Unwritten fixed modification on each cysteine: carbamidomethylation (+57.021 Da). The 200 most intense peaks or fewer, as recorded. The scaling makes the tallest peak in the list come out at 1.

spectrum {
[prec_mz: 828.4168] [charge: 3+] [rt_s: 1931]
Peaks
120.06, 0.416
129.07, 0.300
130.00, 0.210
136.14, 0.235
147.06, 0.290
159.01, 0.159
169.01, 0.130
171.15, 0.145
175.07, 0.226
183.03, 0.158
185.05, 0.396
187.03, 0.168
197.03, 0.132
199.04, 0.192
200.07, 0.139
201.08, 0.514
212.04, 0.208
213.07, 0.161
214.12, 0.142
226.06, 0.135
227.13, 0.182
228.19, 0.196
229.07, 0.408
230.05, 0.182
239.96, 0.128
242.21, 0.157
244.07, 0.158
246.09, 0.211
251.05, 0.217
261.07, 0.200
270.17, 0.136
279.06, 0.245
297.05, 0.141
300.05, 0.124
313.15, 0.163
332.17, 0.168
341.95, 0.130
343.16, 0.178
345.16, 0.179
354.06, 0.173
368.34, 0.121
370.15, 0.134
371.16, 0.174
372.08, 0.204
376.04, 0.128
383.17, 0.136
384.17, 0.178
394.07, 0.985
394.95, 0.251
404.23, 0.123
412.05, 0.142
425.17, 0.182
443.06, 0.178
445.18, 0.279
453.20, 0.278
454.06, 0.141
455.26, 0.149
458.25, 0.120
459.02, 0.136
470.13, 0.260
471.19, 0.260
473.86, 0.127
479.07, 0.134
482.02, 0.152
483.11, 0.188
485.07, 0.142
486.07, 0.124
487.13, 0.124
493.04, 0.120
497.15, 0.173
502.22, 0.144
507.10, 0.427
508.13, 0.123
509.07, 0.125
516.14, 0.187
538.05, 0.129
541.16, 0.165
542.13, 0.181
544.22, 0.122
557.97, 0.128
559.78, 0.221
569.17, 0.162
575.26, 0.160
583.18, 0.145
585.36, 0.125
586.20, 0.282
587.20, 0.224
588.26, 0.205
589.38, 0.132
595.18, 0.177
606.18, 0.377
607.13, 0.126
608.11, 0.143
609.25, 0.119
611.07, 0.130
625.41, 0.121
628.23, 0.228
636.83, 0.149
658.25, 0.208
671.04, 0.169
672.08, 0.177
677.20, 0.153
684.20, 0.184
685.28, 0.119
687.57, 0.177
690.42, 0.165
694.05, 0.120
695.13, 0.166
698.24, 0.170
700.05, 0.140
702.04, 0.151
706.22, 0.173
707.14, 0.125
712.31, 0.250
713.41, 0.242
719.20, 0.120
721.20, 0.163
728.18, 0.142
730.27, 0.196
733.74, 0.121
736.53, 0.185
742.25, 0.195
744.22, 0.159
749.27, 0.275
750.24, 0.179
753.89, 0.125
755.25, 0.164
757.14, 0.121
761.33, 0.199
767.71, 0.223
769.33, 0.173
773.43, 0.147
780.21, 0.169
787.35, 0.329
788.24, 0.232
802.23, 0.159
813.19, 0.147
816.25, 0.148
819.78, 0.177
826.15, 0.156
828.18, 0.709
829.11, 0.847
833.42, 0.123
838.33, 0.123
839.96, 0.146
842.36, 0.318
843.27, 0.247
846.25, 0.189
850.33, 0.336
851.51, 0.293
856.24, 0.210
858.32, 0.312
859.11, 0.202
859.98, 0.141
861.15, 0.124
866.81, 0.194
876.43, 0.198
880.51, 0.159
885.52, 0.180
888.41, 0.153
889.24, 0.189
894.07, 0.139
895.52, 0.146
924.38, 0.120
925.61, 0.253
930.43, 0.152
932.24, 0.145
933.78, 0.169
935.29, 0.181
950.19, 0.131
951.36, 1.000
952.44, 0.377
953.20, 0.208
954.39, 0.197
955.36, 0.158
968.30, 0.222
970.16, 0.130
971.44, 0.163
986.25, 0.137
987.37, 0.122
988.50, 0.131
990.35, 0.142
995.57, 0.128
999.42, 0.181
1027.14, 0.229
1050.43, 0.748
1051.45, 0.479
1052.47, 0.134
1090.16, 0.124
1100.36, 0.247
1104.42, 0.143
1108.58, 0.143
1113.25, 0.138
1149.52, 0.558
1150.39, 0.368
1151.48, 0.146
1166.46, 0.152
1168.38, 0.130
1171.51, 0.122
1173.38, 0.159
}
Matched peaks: 147.06 y1 +K; 261.07 y2 +N; 332.17 y3 +A; 445.18 y4 +L; 516.14 y5 +A; 658.25 y7 +AA; 787.35 y8 +E; 394.07 y8 2+; 858.32 y9 +A; 1100.36 y11 +NQ; 1171.51 y12 +A; 159.01 b2 +GT; 372.08 b5 +AAA; 542.13 b7 +VA; 712.31 b9 +AV; 129.07 y1-H2O
Proposed peptide: GTAAAVAAVAAAEEEANQAEAAALANK
Assignment confidence: 0.99
Modifications: none | Molecular formula: C103H171N31O40 | Calculated mass: 2482.2300 Da | Precursor error: -0.6 ppm | Species: Drosophila melanogaster | Order taken from the database: G1-T2, V6-A7, A8-V9, A10-E15, N17-Q18

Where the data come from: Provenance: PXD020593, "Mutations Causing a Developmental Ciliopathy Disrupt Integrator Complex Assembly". Species listed for the study: Drosophila melanogaster and Homo sapiens. Sample details: strain: S2. Cleaved with trypsin. Acquired on Orbitrap Fusion. Fragment m/z values are accurate only to about 0.5.